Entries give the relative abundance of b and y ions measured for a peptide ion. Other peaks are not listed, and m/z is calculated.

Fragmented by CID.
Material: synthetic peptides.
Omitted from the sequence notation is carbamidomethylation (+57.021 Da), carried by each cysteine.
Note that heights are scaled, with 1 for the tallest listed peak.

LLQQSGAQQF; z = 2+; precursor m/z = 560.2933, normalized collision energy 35
637.294 : 1.000 (y6)
422.203 : 0.886 (y3)
483.293 : 0.886 (b4)
698.383 : 0.864 (b7)
826.442 : 0.705 (b8)
765.353 : 0.681 (y7)
954.500 : 0.636 (b9)
355.234 : 0.523 (b3)
294.145 : 0.432 (y2)
550.262 : 0.409 (y5)
570.325 : 0.386 (b5)
493.241 : 0.227 (y4)
166.086 : 0.182 (y1)
627.346 : 0.159 (b6)
227.175 : 0.091 (b2)
893.411 : 0.045 (y8)

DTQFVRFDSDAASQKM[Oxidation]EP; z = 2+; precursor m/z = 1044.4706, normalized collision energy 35
986.957 : 1.000 (y17(2+))
1211.533 : 0.220 (b10)
1009.474 : 0.180 (b8)
1353.607 : 0.170 (b12)
877.408 : 0.110 (y8)
922.418 : 0.110 (b16(2+))
1079.467 : 0.080 (y10)
1568.698 : 0.080 (b14)
1282.570 : 0.060 (b11)
1696.792 : 0.060 (b15)
1096.506 : 0.050 (b9)
1440.639 : 0.050 (b13)
735.334 : 0.040 (y6)
894.447 : 0.040 (b7)
747.378 : 0.030 (b6)
992.435 : 0.030 (y9)
520.244 : 0.020 (y4)
648.302 : 0.020 (y5)
806.371 : 0.020 (y7)
848.900 : 0.020 (b15(2+))
872.404 : 0.020 (y15(2+))
1194.494 : 0.020 (y11)
492.209 : 0.010 (b4)
936.433 : 0.010 (y16(2+))

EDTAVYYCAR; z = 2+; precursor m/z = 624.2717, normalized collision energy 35
732.313 : 1.000 (y5)
569.250 : 0.350 (y4)
831.382 : 0.250 (y6)
516.230 : 0.220 (b5)
406.187 : 0.110 (y3)
679.293 : 0.100 (b6)
417.162 : 0.050 (b4)
559.750 : 0.050 (y9(2+))
902.419 : 0.050 (y7)
1003.467 : 0.050 (y8)
1073.424 : 0.050 (b9)
842.357 : 0.040 (b7)
1002.387 : 0.040 (b8)
246.156 : 0.030 (y2)
502.237 : 0.030 (y8(2+))
346.124 : 0.020 (b3)
1118.494 : 0.020 (y9)

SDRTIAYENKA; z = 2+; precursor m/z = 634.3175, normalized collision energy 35
936.442 : 1.000 (b8)
807.400 : 0.840 (b7)
533.288 : 0.690 (y9(2+))
1050.485 : 0.590 (b9)
573.299 : 0.390 (b5)
644.336 : 0.380 (b6)
808.420 : 0.250 (y7)
332.193 : 0.240 (y3)
589.794 : 0.180 (b10(2+))
624.299 : 0.180 (y5)
461.235 : 0.110 (y4)
460.215 : 0.100 (b4)
695.336 : 0.100 (y6)
909.468 : 0.080 (y8)
455.237 : 0.070 (y8(2+))
590.801 : 0.070 (y10(2+))
525.746 : 0.060 (b9(2+))
359.167 : 0.050 (b3)
218.150 : 0.040 (y2)
468.725 : 0.020 (b8(2+))

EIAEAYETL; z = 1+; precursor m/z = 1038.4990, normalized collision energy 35
907.404 : 1.000 (b8)
806.357 : 0.780 (b7)
677.314 : 0.430 (b6)
514.251 : 0.150 (b5)
796.372 : 0.130 (y7)
725.335 : 0.120 (y6)
596.293 : 0.050 (y5)
443.214 : 0.040 (b4)
525.255 : 0.040 (y4)
314.171 : 0.010 (b3)

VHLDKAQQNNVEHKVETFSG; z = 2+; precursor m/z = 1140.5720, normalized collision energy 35
1059.540 : 1.000 (b18(2+))
935.482 : 0.630 (b16(2+))
1103.056 : 0.590 (b19(2+))
821.426 : 0.490 (b14(2+))
904.452 : 0.460 (y8)
986.006 : 0.420 (b17(2+))
1376.692 : 0.420 (b12)
1022.508 : 0.300 (y18(2+))
1247.649 : 0.290 (b11)
870.961 : 0.270 (b15(2+))
1687.803 : 0.220 (y15)
1033.495 : 0.210 (y9)
1815.898 : 0.210 (y16)
920.495 : 0.190 (b8)
757.379 : 0.180 (b13(2+))
767.393 : 0.180 (y7)
1513.751 : 0.180 (b13)
465.246 : 0.160 (b4)
1641.846 : 0.160 (b14)
908.453 : 0.150 (y16(2+))
1360.649 : 0.150 (y12)
593.341 : 0.100 (b5)
792.436 : 0.100 (b7)
1034.538 : 0.100 (b9)
1091.038 : 0.100 (y19(2+))
1246.606 : 0.090 (y11)
1616.766 : 0.090 (y14)
664.378 : 0.080 (b6)
1488.708 : 0.070 (y13)
350.219 : 0.060 (b3)
808.887 : 0.060 (y14(2+))
1930.925 : 0.040 (y17)
623.807 : 0.030 (y11(2+))
639.298 : 0.030 (y6)
844.405 : 0.030 (y15(2+))
965.966 : 0.030 (y17(2+))
1132.563 : 0.030 (y10)
1740.914 : 0.030 (b15)
1148.581 : 0.020 (b10)
1869.957 : 0.010 (b16)